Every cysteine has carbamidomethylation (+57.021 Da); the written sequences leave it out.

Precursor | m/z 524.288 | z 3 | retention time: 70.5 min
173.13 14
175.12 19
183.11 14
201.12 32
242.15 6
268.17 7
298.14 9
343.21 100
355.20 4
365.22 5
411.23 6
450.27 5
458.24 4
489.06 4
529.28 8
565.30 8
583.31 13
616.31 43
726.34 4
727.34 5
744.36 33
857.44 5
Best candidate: EVSIATLLQSADPAR
Assignment confidence: 99%
Formula: C67H115N19O24
Backbone bonds with an ion: 7 of 14
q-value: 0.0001
Species: Brucella abortus
Order not fixed by the main ion series: E1-L7, P13-A14
Peak assignments:
- y1, 175.12
- y3, 343.21
- y4, 458.24
- y5, 529.28
- y6, 616.31
- y7, 744.36
- y8, 857.44
- y7-NH3, 727.34
- b3-H2O, 298.14
- b4-H2O, 411.23
- b6-H2O, 583.31
- a2, 201.12
- int. LQ, 242.15

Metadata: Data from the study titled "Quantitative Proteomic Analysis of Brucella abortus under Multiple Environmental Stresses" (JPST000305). The sample analysed here came from Brucella abortus. The sample: strain: 104-M; material: cells. Protein digestion was performed with trypsin. The instrument used was Q Exactive.